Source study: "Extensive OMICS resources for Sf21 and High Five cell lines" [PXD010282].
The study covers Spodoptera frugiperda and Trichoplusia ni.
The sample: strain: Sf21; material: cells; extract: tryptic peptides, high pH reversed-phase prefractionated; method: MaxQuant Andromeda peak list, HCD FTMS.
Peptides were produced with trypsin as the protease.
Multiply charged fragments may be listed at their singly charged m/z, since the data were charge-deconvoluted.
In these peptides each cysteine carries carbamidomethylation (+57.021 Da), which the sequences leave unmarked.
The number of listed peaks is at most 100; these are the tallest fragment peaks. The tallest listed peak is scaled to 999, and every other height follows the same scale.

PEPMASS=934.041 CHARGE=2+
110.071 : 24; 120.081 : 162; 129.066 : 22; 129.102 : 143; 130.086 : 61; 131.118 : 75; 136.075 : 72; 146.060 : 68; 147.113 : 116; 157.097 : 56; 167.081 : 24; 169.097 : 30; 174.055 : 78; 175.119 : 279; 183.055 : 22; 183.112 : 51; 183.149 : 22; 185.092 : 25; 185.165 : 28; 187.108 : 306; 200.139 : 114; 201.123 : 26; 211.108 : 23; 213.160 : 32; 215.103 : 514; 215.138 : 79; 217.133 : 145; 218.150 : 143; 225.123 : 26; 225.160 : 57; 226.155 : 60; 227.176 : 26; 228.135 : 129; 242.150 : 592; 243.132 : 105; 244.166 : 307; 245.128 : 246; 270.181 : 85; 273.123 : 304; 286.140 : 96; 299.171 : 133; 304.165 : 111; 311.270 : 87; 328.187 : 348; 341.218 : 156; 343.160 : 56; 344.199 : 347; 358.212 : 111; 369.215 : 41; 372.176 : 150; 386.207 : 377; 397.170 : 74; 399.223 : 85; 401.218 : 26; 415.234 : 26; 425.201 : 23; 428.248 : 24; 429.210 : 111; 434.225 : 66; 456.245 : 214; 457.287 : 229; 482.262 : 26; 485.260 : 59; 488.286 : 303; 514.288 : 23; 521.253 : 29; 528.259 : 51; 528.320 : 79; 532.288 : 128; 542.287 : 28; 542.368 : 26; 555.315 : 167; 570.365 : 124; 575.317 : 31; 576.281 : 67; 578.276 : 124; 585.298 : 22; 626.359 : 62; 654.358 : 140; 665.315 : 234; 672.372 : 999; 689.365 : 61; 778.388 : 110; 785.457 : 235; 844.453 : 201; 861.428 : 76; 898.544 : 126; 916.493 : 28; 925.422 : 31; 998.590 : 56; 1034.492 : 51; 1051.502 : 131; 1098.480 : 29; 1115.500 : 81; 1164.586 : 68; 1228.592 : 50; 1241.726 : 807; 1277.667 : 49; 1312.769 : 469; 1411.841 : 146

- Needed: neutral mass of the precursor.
  A neutral mass of 1866.067 Da follows from (m/z − 1.00728) × 2.

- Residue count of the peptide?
  It contains 17 residues.

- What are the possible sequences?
  DVIQVAPFVLLPSPFPK 99%

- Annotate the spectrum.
  120.081 [Imm-F]; 129.102 [y1-H2O]; 130.086 [y1-NH3]; 147.113 [y1]; 157.097 [internal-PS-CO]; 167.081 [internal-PS-H2O]; 169.097 [internal-AP]; 185.092 [internal-PS]; 185.165 [internal-VI-CO]; 187.108 [a2]; 200.139 [internal-QV-CO]; 213.160 [internal-VI]; 215.103 [b2]; 217.133 [internal-PF-CO]; 226.155 [y2-H2O]; 227.176 [internal-LL]; 228.135 [internal-QV]; 242.150 [internal-IQ]; 244.166 [y2]; 245.128 [internal-PF]; 299.171 [internal-QVA]; 328.187 [b3]; 341.218 [internal-VIQ]; 344.199 [internal-PFV]; 415.234 [internal-VAPF]; 428.248 [a4]; 429.210 [internal-PSPF]; 456.245 [b4]; 488.286 [y4]; 555.315 [b5]; 570.365 [internal-PFVLL]; 575.317 [y5]; 654.358 [y6-H2O]; 672.372 [y6]; 785.457 [y7]; 898.544 [y8]; 1241.726 [y11]; 1312.769 [y12]; 1411.841 [y13]

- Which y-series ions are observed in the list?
  y1, y2, y4, y5, y6, y7, y8, y11, y12 and y13.